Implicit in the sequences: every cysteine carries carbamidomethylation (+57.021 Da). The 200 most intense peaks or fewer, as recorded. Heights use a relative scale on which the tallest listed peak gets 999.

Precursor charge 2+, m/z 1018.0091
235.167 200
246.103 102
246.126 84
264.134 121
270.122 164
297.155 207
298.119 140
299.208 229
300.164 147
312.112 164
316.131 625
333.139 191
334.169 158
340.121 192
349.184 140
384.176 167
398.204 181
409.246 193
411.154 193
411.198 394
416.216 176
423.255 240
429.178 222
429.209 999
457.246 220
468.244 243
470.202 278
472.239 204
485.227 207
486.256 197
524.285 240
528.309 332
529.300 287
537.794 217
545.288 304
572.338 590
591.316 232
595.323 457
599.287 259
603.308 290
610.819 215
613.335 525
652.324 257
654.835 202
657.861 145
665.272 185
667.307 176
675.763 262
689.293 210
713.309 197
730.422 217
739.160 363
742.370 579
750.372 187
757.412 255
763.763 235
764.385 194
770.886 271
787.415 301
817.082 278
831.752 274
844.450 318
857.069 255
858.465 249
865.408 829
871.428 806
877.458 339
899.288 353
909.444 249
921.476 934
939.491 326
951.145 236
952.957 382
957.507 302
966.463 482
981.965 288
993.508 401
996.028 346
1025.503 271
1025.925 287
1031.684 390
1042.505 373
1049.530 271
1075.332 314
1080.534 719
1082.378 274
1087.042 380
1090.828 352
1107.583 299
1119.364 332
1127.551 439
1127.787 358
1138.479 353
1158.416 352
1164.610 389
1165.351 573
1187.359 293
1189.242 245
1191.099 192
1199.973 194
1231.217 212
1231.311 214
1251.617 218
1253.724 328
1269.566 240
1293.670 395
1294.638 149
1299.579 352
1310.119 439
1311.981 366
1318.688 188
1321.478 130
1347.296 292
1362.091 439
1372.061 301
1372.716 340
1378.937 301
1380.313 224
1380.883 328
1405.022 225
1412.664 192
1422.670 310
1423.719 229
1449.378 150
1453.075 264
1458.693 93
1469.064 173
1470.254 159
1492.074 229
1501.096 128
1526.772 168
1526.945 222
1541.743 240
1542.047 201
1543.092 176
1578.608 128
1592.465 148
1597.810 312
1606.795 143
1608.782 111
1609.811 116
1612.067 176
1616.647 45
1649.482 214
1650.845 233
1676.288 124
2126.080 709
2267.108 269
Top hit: EWLLAEETAATASAIEAMK
Conf.: 90%
Modified residues: none
Mass error: +2.8 ppm
Matched intensity: 17%
From protein: TRIO and F-actin-binding protein (TRIOBP, Q9H2D6)
Position in protein: 2145-2163
Protein's organism: Homo sapiens
Explained peaks:
b2-H2O+	298.119
b2+	316.131
y3+	349.184
b3-H2O+	411.198
b3+	429.209
b4-H2O+	524.285
y5+	591.316
b5-H2O+	595.323
b5+	613.335
b6+	742.370
b7+	871.428
y9+	921.476
b9-H2O+	1025.503
y12+	1164.610
y14+	1422.670
y16+	1606.795

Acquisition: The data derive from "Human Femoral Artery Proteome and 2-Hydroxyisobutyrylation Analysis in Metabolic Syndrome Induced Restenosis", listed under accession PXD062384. Source organism: Homo sapiens. Digestion of the proteins employed trypsin. Spectra from timsTOF Pro. Processing: isotope clusters collapsed and converted to charge 1; other peaks left as measured.